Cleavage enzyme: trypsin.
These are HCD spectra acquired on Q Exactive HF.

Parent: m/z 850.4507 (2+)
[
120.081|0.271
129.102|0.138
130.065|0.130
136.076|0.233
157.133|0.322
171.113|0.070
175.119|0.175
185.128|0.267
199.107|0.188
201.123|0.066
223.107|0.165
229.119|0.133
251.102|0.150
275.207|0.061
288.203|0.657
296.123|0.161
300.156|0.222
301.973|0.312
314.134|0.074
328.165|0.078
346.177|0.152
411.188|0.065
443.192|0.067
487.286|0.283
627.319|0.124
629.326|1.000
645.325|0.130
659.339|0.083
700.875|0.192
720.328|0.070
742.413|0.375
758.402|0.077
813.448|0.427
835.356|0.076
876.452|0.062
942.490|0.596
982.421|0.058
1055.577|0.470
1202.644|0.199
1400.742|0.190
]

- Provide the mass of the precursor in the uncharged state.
  1698.887 Da. Working: subtract the proton mass 1.00728 from the m/z, then multiply by 2.

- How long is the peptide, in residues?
  15 residues long.

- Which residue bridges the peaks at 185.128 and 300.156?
  Gap: 115.028 | Match: aspartate (D) | Residue mass: 115.027

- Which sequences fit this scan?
  AIDPTFLEALPEDLR, probability 99%

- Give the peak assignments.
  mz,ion
175.119,y1+
288.203,y2+
629.326,y5+
742.413,y6+
813.448,y7+
942.490,y8+
1055.577,y9+
1202.644,y10+
1400.742,y12+
700.875,y12++
185.128,b2+
300.156,b3+
645.325,b6+
758.402,b7+
627.319,b6-H2O+
157.133,a2+
171.113,internal-PT-CO
199.107,internal-PT
201.123,internal-ID-CO
229.119,internal-ID
296.123,internal-DPT-H2O
314.134,internal-DPT
328.165,internal-PTF-H2O
346.177,internal-PTF
659.339,internal-PTFLEA
120.081,F immonium

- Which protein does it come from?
  E3 ubiquitin-protein ligase UPL1 (UPL1, Q8GY23), residues 2608 to 2622; the same sequence is also encoded elsewhere (other genes: 9).

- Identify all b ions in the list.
  b2, b3, b6 and b7.

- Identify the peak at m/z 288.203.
  The signal at m/z 288.203 is annotated y2+: the last 2 residues (LR), charge 1+.